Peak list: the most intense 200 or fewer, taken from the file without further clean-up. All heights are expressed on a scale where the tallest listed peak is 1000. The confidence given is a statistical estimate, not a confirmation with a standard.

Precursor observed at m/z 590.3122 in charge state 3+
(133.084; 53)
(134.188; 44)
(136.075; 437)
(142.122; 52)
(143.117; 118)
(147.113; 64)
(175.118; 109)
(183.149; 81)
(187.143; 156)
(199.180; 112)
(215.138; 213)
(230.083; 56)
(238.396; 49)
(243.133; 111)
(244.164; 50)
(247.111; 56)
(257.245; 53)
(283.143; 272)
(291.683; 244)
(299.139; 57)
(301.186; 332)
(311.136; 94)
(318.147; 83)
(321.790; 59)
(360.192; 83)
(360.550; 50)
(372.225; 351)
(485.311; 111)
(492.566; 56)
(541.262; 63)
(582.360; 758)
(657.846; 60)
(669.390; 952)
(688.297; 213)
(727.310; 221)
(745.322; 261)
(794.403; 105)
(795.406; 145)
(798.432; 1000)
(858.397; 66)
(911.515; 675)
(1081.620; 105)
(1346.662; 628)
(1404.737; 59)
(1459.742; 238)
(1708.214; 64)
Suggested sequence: LTYYM[Oxidation]GLLESPIAGPK
P(correct): 99%
Modified residues: oxidation on M5
Formula: C82H129N17O24S
Error: +1.7 ppm
Explained intensity: 73%
Backbone bonds with an ion: 13 of 15
Precursor neutral mass: 1767.915 Da
Order not shown by the fragments: L1-T2
Peaks accounted for: 798.432 is y8 | 669.390 is y7 | 582.360 is y6 | 911.515 is y9 | 136.075 is imm Y | 372.225 is y4 | 301.186 is y3 | 745.322 is b6 | 291.683 is y6^2 | 727.310 is b6-H2O | 215.138 is b2 | 688.297 is b5 | 187.143 is a2 | 485.311 is y5 | 243.133 is internal-LE | 1081.620 is y11 | 794.403 is b7-CH4SO | 360.192 is b3-H2O | 318.147 is internal-M[Oxidation]GL | 858.397 is b7 | 147.113 is y1 | 541.262 is b4 | 1404.737 is b13-CH4SO | 244.164 is y2

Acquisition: The sample under study is from Flavobacterium johnsoniae. Sample details: strain: CJ1827 (streptomycin-resistant derivative of ATCC 17061); material: cell lysate; medium: Casitone Yeast Extract (CYE); extract: anti-GFP co-immunoprecipitation after DSSO cross-linking. The digest was prepared with trypsin. The experiment used Q Exactive Plus as its mass spectrometer. Charge deconvolution was applied to those fragments whose charge was readable.